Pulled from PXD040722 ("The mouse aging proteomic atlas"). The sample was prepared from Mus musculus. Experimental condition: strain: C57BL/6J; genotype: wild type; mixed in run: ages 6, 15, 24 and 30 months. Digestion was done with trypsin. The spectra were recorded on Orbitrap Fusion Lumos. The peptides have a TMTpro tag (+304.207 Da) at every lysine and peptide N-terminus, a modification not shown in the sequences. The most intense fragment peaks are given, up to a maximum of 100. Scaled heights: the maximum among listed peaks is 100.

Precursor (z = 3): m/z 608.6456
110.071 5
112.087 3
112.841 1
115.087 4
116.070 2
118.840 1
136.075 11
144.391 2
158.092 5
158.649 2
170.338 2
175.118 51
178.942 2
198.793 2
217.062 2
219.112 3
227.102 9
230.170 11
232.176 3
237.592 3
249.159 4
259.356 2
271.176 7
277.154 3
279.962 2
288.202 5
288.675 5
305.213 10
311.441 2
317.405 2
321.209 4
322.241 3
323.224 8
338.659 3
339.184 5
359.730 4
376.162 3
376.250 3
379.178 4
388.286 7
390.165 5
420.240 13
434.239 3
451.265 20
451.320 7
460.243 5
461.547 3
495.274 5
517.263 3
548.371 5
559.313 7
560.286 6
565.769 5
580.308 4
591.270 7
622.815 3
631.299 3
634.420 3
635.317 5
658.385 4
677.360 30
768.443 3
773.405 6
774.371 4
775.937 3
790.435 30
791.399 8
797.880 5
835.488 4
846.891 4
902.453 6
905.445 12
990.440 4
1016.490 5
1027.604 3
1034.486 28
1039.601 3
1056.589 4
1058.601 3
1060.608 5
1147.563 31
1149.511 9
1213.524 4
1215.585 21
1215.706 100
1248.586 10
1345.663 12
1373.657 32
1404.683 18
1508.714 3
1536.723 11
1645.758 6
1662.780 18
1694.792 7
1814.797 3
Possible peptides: {"DRVDENNPEYLR": 0.99}
PTMs: only the fixed ones; Elemental formula: C71[13C]7H123N21[15N]2O27; Precursor error: +0.8 ppm; Matched intensity: 57%; Backbone bonds with an ion: 11 of 11; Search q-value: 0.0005; Neutral mass: 1822.915 Da; Peptide ends: one end was not made by the enzyme
Fragment ions:
175.118,y(1)
1373.657,b(9)
1147.563,b(7)
790.435,b(4)
677.360,y(5)
1034.486,y(8)
451.265,y(3)
1404.683,y(11)
420.240,b(1)
905.445,y(7)
1345.663,a(9)
136.075,imm(Y)
1536.723,b(10)
305.213,cleaved tag
1248.586,y(10)
1149.511,y(9)
227.102,internal PE
791.399,y(6)
559.313,b(2)-NH3
271.176,y(2)-NH3
773.405,b(4)-NH3
902.453,b(5)-NH3
339.184,y(5) 2+
565.769,b(7)-NH3 2+
288.202,y(2)
288.675,b(2) 2+
1016.490,b(6)-NH3
460.243,b(5) 2+
158.092,y(1)-NH3
390.165,internal PEY
774.371,y(6)-NH3
580.308,y(4)
658.385,b(3)-NH3
249.159,internal YL-CO
277.154,internal YL
622.815,b(8) 2+
434.239,y(3)-NH3
517.263,b(6) 2+
112.087,imm(R-NH3)